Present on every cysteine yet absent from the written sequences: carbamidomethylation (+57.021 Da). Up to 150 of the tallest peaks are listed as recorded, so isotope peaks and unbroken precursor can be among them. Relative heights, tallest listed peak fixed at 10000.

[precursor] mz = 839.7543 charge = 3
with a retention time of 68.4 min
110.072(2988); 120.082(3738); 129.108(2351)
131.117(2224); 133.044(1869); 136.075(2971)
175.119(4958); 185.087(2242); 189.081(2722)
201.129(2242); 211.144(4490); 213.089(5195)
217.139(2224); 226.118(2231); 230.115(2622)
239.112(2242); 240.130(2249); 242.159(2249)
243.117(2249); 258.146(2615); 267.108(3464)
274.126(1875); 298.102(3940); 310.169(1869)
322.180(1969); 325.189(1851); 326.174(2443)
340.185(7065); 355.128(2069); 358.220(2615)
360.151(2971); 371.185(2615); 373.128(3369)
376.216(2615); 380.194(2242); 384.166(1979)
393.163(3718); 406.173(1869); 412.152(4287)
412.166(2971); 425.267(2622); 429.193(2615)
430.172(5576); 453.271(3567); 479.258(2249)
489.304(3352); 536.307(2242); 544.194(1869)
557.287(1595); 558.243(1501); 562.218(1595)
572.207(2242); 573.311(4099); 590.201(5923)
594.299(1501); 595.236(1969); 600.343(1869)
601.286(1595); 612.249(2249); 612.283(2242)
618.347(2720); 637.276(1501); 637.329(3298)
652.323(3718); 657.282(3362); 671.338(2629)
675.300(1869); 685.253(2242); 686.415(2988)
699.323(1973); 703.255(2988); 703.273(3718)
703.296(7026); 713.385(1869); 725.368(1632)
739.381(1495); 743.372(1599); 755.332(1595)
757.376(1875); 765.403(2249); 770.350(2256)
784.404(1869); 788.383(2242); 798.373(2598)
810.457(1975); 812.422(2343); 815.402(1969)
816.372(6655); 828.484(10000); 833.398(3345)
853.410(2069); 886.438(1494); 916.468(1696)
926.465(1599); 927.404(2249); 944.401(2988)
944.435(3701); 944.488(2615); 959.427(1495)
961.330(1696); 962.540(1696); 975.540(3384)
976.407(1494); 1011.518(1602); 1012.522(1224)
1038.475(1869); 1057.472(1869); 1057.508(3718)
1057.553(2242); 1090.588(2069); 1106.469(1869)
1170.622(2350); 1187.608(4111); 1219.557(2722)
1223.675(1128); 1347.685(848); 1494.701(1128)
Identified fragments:
y3 +TQK	376.22
y4 +L	489.30
y5 +E	618.35
y7 +PL	828.48
y8 +F	975.54
y9 +D	1090.59
y10 +P	1187.61
y11 +C	1347.69
b3 +EYH	430.17
b4 +C	590.20
b5 +L	703.30
b6 +L	816.37
b7 +Q	944.44
b8 +L	1057.51
y2-NH3	258.15
y5-H2O	600.34
y7-H2O	810.46
y10-NH3	1170.62
b3-H2O	412.17
b6-H2O	798.37
b7-NH3	927.40
internal PLE	340.19
internal PLEL	453.27
imm. H	110.07
imm. F	120.08
imm. C(cam)	133.04
imm. Y	136.08
Shortlist:
1. EYHCLLQLLCPDFPLELTQK	near certain
Modifications: only the fixed ones
Formula: C114H177N27O33S2
Calculated mass: 2516.2444 Da
Precursor mass error: -1.3 ppm
Explained intensity: 32%
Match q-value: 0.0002
Protein match: Centriolar satellite-associated tubulin polyglutamylase complex regulator 1 (Cstpp1, Q8BHR8)
Stretches of unproven order: E1-H3, P14-L15, T18-K20

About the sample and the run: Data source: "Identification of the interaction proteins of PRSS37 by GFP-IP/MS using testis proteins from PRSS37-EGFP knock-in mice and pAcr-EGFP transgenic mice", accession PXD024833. The specimen is from Mus musculus. The study seeks interaction partners of the testis serine protease PRSS37. GFP immunoprecipitations from testis lysates of PRSS37-EGFP knock-in heterozygous mice (three) were compared with those from pAcr-EGFP transgenic mice (three), which served as negative controls for nonspecific binding to anti-GFP beads. The sample: material: testis; genotype: pAcr-EGFP transgenic; extract: anti-GFP immunoprecipitation. For digestion, trypsin was used. Measured on TripleTOF 5600.